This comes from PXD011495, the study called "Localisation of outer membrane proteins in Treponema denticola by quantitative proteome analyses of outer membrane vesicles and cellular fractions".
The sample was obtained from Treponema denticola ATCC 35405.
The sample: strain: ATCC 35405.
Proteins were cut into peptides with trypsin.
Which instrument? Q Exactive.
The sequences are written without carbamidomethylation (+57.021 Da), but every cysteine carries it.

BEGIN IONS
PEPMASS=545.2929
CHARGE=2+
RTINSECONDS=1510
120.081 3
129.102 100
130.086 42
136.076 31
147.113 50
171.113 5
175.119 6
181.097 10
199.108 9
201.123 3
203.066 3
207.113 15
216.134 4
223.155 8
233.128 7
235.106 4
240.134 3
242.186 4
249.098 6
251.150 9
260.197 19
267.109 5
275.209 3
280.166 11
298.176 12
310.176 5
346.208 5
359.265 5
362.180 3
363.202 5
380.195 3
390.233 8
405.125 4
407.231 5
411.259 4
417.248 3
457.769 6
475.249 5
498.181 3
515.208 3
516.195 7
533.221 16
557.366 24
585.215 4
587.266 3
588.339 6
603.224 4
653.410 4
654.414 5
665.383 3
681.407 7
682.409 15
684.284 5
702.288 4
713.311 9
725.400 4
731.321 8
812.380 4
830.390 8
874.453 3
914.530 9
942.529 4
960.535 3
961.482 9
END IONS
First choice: KSDSDPTVLK (confident, 99%)
Theoretical neutral mass: 1088.5714 Da; Mass error: -0.1 ppm; Backbone bonds with an ion: 6 of 9; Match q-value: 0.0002; Organism: Treponema denticola; Neutral mass: 1088.571 Da
Assignments: 129.102 y1-18; 130.086 y1-17; 147.113 y1; 199.108 b2-17; 216.134 b2; 242.186 y2-18; 260.197 y2; 280.166 internal-PTV-18; 298.176 internal-PTV; 359.265 y3; 405.125 internal-SDSD; 411.259 internal-PTVL; 515.208 b5-18; 516.195 b5-17; 533.221 b5; 557.366 y5; 713.311 b7-18; 731.321 b7; 812.380 b8-18; 830.390 b8; 874.453 y8; 961.482 y9
Likely also present: AYEHLEAGAK (2+, m/z 544.77): 235.106 b2; 346.208 y4; 475.249 y5; 588.339 y6; 725.400 y7